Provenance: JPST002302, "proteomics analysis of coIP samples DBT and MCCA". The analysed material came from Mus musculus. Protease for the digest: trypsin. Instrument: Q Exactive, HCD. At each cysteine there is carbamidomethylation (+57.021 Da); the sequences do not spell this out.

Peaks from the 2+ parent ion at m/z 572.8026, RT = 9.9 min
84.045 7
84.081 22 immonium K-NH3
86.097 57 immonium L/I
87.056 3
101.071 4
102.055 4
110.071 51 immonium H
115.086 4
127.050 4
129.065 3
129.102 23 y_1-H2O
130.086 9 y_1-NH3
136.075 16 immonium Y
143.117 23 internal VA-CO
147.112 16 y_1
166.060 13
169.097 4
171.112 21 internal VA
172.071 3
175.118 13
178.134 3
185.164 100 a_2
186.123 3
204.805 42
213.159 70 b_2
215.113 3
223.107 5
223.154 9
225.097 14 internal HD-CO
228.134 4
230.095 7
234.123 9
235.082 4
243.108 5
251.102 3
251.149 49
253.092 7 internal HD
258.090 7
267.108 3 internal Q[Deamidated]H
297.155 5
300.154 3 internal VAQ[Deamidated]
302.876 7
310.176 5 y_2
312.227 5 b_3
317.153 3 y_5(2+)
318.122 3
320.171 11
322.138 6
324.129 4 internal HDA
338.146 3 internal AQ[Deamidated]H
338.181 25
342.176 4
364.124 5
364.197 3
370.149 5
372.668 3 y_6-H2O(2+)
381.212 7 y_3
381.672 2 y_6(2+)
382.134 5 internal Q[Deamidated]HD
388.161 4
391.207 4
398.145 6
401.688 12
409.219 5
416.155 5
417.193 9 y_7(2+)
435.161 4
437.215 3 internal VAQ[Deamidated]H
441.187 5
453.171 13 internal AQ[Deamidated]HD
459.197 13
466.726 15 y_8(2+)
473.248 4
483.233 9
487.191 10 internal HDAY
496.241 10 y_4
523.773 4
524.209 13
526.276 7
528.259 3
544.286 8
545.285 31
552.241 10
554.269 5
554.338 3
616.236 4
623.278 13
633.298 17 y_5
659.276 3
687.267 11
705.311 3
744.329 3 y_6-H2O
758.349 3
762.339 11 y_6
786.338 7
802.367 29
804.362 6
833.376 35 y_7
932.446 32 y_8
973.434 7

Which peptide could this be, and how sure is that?
- VLVAQ[Deamidated]HDAYK (99%)

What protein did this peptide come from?
Electron transfer flavoprotein subunit alpha, mitochondrial (Etfa, Q99LC5), residues 76 to 85.

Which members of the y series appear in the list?
y1, y2, y3, y4, y5, y6, y7 and y8.

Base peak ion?
m/z 185.164 is identified as a_2, representing the first 2 residues (VL), charge 1+, minus CO.

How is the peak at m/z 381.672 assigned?
The peak at m/z 381.672 comes from y_6(2+), that is, the last 6 residues (QHDAYK), charge 2+.